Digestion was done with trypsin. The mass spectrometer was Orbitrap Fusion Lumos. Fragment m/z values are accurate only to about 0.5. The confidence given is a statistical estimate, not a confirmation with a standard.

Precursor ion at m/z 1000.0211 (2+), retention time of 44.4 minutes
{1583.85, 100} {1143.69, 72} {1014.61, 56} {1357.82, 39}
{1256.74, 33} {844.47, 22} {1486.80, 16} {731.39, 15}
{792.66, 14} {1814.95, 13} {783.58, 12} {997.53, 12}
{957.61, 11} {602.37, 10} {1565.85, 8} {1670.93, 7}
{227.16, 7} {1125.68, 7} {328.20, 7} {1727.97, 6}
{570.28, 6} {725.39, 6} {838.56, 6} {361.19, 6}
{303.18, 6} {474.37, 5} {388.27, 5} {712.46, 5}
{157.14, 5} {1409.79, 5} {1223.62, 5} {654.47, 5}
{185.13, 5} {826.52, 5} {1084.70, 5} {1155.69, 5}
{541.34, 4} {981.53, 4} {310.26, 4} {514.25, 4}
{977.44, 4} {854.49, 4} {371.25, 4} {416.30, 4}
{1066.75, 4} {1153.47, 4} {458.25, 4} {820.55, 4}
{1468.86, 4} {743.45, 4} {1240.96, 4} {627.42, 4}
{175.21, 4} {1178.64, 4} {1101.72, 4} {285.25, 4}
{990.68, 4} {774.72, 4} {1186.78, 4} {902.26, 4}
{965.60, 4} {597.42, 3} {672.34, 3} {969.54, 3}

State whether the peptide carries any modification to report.
None.

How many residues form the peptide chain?
Its length is 19 residues.

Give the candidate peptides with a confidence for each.
AISGSPETIEGLLEQLADR (confidence 0.99)

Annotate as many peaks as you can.
175.21 [y1], 185.13 [b2], 361.19 [y3], 388.27 [a5], 416.30 [b5], 474.37 [y4], 602.37 [y5], 725.39 [b8-H2O], 731.39 [y6], 743.45 [b8], 783.58 [y14-H2O^2+], 792.66 [y14^2+], 826.52 [y7-H2O], 838.56 [b9-H2O], 844.47 [y7], 957.61 [y8], 997.53 [y9-NH3], 1014.61 [y9], 1125.68 [y10-H2O], 1143.69 [y10], 1155.69 [b12], 1256.74 [y11], 1357.82 [y12], 1468.86 [y13-H2O], 1486.80 [y13], 1565.85 [y14-H2O], 1583.85 [y14], 1670.93 [y15], 1727.97 [y16], 1814.95 [y17]

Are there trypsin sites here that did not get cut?
Count: 0.

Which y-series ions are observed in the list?
y1, y3, y4, y5, y6, y7, y8, y9, y10, y11, y12, y13, y14, y15, y16 and y17.